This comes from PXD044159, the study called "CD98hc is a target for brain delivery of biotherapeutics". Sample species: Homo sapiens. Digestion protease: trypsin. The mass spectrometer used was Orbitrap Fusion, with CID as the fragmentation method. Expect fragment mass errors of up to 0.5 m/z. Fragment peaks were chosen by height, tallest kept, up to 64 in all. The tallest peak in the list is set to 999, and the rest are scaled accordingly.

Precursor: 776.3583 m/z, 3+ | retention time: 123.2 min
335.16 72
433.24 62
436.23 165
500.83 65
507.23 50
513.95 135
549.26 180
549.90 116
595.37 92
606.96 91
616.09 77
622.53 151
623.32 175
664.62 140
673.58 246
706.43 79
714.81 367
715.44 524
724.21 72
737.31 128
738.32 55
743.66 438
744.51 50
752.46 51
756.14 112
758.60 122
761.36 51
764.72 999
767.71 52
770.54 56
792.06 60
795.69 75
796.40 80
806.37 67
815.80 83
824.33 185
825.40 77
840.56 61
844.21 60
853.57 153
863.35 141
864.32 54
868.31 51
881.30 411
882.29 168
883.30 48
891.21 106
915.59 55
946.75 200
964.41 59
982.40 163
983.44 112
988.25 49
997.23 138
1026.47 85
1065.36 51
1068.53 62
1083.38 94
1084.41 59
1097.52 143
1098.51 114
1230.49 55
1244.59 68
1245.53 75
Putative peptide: (+229.16)-AFFPNGYAFTTGSDDATC(+57.02)R 99%
Modifications: a TMT 6/10/11-plex tag on the N-terminus and carbamidomethylation on C18
Formula: C100[13C]4H148N25[15N]O33S
Monoisotopic mass: 2326.0527 Da
Precursor error: +0.1 ppm
Matched intensity: 53%
Taxon: Homo sapiens
Stretches of unproven order: A1-F3, P4-N5, G6-Y7, C18-R19
Fragment ions: 335.16 [y_2], 436.23 [y_3], 507.23 [y_4], 737.31 [y_6], 824.33 [y_7], 881.30 [y_8], 982.40 [y_9], 1083.38 [y_10], 1230.49 [y_11], 761.36 [y_14++], 595.37 [b_3], 1026.47 [b_7], 513.95 [b_7++], 1097.52 [b_8], 549.26 [b_8++], 1244.59 [b_9], 673.58 [b_10++], 853.57 [b_14++], 946.75 [b_16++], 997.23 [b_17++], 964.41 [y_9-H2O], 606.96 [y_11-H2O++], 714.81 [b_11-H2O++], 743.66 [b_12-H2O++], 863.35 [y_8-H2O or b_6], 738.32 [y_6 13C], 825.40 [y_7 13C], 882.29 [y_8 13C], 983.44 [y_9 13C], 1084.41 [y_10 13C], 1098.51 [b_8 13C]